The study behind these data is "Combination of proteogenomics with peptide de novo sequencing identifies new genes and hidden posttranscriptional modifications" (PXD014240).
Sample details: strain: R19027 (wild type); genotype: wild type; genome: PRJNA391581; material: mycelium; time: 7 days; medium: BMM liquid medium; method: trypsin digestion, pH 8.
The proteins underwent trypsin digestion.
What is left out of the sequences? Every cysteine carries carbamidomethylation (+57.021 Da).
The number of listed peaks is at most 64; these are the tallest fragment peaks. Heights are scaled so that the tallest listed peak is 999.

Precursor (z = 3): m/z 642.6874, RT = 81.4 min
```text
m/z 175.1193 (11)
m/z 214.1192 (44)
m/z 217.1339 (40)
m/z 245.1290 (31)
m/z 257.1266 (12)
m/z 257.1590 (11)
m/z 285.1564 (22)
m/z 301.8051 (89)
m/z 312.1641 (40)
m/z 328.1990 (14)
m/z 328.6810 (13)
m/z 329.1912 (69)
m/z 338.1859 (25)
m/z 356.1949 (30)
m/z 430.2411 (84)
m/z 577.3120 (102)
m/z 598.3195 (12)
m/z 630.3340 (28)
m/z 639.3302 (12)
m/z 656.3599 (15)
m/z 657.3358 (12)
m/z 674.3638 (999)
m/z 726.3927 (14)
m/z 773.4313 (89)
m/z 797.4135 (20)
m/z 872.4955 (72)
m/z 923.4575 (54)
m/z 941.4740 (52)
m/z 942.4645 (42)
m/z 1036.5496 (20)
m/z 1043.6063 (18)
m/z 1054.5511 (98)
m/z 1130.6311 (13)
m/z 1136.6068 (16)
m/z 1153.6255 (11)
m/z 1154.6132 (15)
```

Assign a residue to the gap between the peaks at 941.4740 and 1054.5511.
That is a gap of 113.0771, so it matches leucine or isoleucine (L/I) (residue mass 113.0841).

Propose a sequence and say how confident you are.
GGVAALEQASGLVVPFTPGR
Posterior probability: 0.99
Lower-ranked matches: nothing close

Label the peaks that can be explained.
175.1193 → y1
214.1192 → b3
217.1339 → internal PF-CO
245.1290 → internal PF
257.1590 → a4
285.1564 → b4
312.1641 → y3-NH3
328.1990 → a5
328.6810 → y6-H2O++
329.1912 → y3
338.1859 → b5-H2O
356.1949 → b5
430.2411 → y4
577.3120 → y5
598.3195 → b7
656.3599 → y6-H2O
657.3358 → y6-NH3
674.3638 → y6
773.4313 → y7
797.4135 → b9
872.4955 → y8
923.4575 → b11-H2O
941.4740 → b11
1036.5496 → b12-H2O
1054.5511 → b12
1136.6068 → b13-NH3
1153.6255 → b13

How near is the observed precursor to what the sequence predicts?
+1.7 ppm, based on a calculated m/z of 642.6863.

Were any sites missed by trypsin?
None were missed.